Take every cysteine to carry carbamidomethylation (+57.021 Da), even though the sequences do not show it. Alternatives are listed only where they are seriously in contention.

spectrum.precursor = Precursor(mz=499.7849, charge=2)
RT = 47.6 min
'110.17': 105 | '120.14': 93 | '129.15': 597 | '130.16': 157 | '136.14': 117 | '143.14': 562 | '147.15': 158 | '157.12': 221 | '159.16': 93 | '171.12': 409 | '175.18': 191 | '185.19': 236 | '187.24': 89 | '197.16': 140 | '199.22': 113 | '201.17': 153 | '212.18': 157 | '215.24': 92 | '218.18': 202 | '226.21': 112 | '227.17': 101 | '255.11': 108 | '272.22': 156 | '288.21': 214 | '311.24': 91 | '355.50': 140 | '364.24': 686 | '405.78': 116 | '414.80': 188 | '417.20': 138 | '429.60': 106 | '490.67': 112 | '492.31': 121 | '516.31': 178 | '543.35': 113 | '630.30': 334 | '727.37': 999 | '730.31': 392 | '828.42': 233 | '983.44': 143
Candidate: GITPNVELR
P(correct): 99%
Could also be: nothing close
PTMs: none
Monoisotopic mass: 997.5556 Da
Mass error: -0.4 ppm
Cleavages seen: 7 of 8
Measured neutral mass: 997.555 Da
Order not shown by the fragments: G1-I2
Explained peaks:
175.18  y1+
288.21  y2+
417.20  y3+
516.31  y4+
630.30  y5+
727.37  y6+
364.24  y6++
828.42  y7+
414.80  y7++
171.12  b2+
272.22  b3+
157.12  y1-H2O+
143.14  a2+
490.67  prec-H2O++

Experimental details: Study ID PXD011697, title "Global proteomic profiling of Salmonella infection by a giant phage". Sample origin: Salmonella phage SPN3US. Recorded for this sample: material: cells; medium: M9CA medium with glucose. Digest: trypsin. The data come from Orbitrap Fusion Lumos. The fragment scans are low resolution (about ±0.5 m/z).